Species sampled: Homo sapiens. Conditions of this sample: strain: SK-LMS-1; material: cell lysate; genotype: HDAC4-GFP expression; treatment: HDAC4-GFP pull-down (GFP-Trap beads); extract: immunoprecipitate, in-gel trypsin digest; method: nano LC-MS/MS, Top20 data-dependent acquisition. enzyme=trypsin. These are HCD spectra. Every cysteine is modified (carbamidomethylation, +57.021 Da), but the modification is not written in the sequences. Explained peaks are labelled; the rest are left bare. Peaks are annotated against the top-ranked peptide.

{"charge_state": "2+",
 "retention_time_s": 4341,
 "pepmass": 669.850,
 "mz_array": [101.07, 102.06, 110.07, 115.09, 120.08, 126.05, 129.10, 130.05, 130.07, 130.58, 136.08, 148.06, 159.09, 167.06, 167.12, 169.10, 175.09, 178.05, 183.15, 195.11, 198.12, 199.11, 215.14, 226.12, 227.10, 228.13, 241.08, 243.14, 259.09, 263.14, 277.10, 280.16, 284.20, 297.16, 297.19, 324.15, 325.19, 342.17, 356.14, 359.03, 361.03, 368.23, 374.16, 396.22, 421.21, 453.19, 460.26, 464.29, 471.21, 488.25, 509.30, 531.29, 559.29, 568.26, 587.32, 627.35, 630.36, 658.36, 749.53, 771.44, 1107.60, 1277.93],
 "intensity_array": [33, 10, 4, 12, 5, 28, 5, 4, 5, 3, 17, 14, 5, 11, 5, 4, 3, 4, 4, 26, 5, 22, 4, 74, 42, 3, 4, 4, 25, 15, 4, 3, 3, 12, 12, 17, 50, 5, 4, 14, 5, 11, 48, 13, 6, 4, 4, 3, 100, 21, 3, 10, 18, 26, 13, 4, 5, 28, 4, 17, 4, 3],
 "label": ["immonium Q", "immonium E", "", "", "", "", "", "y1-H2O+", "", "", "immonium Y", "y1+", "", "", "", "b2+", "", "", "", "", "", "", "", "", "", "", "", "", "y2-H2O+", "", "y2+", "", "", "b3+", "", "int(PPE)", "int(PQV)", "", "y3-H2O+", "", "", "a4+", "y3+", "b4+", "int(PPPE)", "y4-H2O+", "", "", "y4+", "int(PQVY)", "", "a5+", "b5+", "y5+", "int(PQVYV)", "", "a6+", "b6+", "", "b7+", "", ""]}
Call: APQVYVLPPPEE
Match probability: 99%
Modifications: none
Molecular formula: C63H95N13O19
Intensity explained: 59%
Bonds covered: 10 of 11
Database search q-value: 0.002
Observed mass: 1337.685 Da
Termini: one end was not made by the enzyme
Order taken from the database: A1-P2